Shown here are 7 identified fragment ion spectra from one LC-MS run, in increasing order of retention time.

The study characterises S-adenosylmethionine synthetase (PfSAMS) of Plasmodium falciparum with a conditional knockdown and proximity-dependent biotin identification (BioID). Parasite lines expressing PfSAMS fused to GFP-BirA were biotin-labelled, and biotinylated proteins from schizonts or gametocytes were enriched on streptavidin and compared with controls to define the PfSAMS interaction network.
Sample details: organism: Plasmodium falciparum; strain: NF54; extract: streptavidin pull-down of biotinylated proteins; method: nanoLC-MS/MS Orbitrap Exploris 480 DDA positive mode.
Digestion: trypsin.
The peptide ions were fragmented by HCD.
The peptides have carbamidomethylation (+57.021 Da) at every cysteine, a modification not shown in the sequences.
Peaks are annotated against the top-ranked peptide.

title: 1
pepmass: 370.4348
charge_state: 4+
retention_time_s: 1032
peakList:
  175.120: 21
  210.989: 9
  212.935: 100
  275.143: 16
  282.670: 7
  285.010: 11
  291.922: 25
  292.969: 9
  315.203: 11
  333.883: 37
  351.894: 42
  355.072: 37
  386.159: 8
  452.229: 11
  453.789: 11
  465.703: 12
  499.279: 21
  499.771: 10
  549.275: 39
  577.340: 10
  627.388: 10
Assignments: y1 +R (175.120), y3 +NY (452.229), y4 +P (549.275), y4^2+ (275.143), y7^2+ +DEH (465.703)
Candidates:
* INAHIDEHPNYR [90%]
Error: +2.6 ppm
Intensity explained: 22%

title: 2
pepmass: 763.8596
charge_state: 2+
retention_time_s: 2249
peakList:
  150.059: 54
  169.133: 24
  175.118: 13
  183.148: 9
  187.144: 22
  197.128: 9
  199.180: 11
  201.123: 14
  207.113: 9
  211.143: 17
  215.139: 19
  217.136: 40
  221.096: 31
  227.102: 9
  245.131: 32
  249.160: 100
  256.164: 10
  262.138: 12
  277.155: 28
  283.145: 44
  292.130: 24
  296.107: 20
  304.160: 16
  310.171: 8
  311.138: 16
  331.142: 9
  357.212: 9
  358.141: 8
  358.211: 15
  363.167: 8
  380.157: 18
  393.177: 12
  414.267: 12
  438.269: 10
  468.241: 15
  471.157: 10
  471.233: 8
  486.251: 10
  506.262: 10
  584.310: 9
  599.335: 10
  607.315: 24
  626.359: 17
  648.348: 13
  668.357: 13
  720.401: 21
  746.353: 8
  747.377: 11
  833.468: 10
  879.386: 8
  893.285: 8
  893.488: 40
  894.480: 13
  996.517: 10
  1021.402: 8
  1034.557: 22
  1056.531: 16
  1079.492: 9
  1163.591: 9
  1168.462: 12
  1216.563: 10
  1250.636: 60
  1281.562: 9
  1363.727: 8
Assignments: y2 +YK (310.171), y7 (893.488), y8 +Y (1056.531), y9 +C (1216.563), b2 +YF (311.138), b3 +C (471.157), a2 (283.145)
Candidates:
* YFCYPEMLLYK [90%]
Error: +4.0 ppm
Intensity explained: 13%

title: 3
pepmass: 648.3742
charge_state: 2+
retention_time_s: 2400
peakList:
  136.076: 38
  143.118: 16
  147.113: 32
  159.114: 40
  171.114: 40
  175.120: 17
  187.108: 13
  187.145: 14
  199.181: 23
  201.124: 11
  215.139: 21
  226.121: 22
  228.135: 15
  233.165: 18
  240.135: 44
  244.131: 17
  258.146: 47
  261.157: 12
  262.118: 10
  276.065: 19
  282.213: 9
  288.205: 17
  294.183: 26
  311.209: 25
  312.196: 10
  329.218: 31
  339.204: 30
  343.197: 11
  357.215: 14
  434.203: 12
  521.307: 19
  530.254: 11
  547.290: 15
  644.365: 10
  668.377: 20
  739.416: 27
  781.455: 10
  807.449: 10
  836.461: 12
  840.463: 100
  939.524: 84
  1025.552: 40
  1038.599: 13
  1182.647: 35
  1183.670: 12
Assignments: y1 +K (147.113), y2 +F (294.183), y4 +NI (521.307), y5 +F (668.377), y6 +A (739.416), y7 +T (840.463), y8 +V (939.524), y9 +V (1038.599), y11 +GS (1182.647), b2 +IG (171.114), b3 +S (258.146), b4 +V (357.215), b3-18 (240.135), b4-18 (339.204), a2 (143.118), a4 (329.218), int SV-28 (159.114), int SV (187.108), int VT (201.124), int GSV-18 (226.121), int NI (228.135), int GSV (244.131), int FN (262.118), int GSVV (343.197), int TAFN (434.203)
Candidates:
* IGSVVTAFNIFK [99%]
Error: +4.1 ppm
Intensity explained: 68%

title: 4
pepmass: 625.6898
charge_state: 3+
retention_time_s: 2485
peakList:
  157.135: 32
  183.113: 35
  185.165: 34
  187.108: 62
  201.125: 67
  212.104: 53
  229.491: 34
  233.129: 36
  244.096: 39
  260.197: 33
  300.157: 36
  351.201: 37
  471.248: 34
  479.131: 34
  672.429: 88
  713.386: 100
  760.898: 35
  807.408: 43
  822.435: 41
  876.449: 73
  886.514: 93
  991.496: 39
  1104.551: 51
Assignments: y2 +LK (260.197), y6 (672.429), y8 +DV (886.514), b4 (471.248), b6 +IE (713.386), b7 +Y (876.449), b9 +ID (1104.551), int VAE (300.157)
Candidates:
* KLNDIEYIDVAEVILK [90%]
Error: +4.0 ppm
Intensity explained: 45%

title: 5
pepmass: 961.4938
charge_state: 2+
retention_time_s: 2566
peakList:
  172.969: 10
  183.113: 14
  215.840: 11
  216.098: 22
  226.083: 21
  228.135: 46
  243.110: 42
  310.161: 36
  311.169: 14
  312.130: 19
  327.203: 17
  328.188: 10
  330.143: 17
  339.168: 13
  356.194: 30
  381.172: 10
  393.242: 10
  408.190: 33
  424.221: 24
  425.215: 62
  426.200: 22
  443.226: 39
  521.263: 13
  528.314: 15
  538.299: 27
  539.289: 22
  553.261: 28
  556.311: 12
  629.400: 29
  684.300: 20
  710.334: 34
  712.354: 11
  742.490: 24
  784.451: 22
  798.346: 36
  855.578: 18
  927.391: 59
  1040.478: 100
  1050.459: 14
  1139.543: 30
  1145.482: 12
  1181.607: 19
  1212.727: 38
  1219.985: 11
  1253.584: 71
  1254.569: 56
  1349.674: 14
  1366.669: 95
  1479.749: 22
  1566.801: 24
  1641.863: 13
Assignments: y3 +NYK (424.221), y4 +E (553.261), y5 +M (684.300), y6 +N (798.346), y7 +E (927.391), y8 +I (1040.478), y9 +V (1139.543), y10 +N (1253.584), y11 +L (1366.669), y12 +I (1479.749), b2 +IN (228.135), b3 +Q (356.194), b4 +S (443.226), b5 +I (556.311), b3-17 (339.168), b4-18 (425.215), b4-17 (426.200), b5-18 (538.299), a5 (528.314), int QS (216.098), int NQ (243.110), int NQS-18 (312.130), int LNV (327.203), int NQS (330.143)
Candidates:
* INQSILNVIENMENYK [99%]
Error: +6.0 ppm
Intensity explained: 61%

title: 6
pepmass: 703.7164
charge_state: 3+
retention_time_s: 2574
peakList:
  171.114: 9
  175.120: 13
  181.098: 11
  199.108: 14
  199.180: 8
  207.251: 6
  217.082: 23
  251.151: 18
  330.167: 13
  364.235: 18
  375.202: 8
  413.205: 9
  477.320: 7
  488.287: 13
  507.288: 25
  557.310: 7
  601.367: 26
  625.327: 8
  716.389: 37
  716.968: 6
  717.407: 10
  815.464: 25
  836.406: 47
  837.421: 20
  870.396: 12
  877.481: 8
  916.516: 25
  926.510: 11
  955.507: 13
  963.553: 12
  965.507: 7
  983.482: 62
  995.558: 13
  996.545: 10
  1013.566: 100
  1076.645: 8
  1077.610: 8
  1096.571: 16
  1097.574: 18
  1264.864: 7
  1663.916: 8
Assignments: y1 +R (175.120), y3 +AE (375.202), y4 +I (488.287), y5 +L (601.367), y6 +D (716.389), y7 +V (815.464), y8 +T (916.516), y9 +P (1013.566), y9^2+ (507.288), b2 +IH (251.151), b3 +L (364.235), b4 +L (477.320), b8 (983.482), b9 +L (1096.571), y9-18 (995.558), y9-17 (996.545), int PT-28 (171.114), int PT-18 (181.098), int PT (199.108), int PTVD (413.205), b9 13C (1097.574)
Candidates:
* IHLLEDDFLPTVDLIAER [99%]
Error: +5.7 ppm
Intensity explained: 66%

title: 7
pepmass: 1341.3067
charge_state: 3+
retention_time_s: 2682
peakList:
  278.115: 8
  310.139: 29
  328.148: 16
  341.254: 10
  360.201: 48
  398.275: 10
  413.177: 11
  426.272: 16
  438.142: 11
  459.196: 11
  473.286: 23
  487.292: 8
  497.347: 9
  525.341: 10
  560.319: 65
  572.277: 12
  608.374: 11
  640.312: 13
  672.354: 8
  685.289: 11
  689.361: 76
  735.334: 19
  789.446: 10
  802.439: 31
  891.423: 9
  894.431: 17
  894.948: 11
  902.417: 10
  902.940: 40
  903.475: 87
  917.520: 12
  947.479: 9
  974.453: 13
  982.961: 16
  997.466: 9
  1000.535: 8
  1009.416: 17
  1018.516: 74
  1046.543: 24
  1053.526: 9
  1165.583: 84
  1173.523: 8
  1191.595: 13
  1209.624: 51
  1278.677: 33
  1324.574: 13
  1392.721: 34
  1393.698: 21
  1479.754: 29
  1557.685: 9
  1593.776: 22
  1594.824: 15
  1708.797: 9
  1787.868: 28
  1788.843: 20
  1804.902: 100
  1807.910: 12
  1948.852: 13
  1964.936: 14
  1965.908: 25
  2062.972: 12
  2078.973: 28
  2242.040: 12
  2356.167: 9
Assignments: y3 +QGR (360.201), y4 +L (473.286), y5 +S (560.319), y6 +E (689.361), y7 +I (802.439), y8 +T (903.475), y9 +D (1018.516), y10 +F (1165.583), y11 +L (1278.677), y12 +N (1392.721), y13 +S (1479.754), y14 +N (1593.776), y16 +PN (1804.902), y16^2+ (902.940), y17 +C (1964.936), y17^2+ (982.961), y18 +N (2078.973), y19 +Y (2242.040), b5 (426.272), b6 +V (525.341), b8 +TY (789.446), b9 +Q (917.520), b10 +E (1046.543), b11 +Y (1209.624), y16-17 (1787.868), y16-17^2+ (894.431), y17-17^2+ (974.453), b7-18 (608.374), b11-18 (1191.595), a5 (398.275), a6 (497.347), int YN (278.115), int PNNS (413.177), int PETM (459.196), int PETML (572.277), int PNNSNL (640.312)
Candidates:
* VLGVGVTYQEYPETMLYNCPNNSNLFDTIESLQGR [99%]
Error: +2.7 ppm
Intensity explained: 75%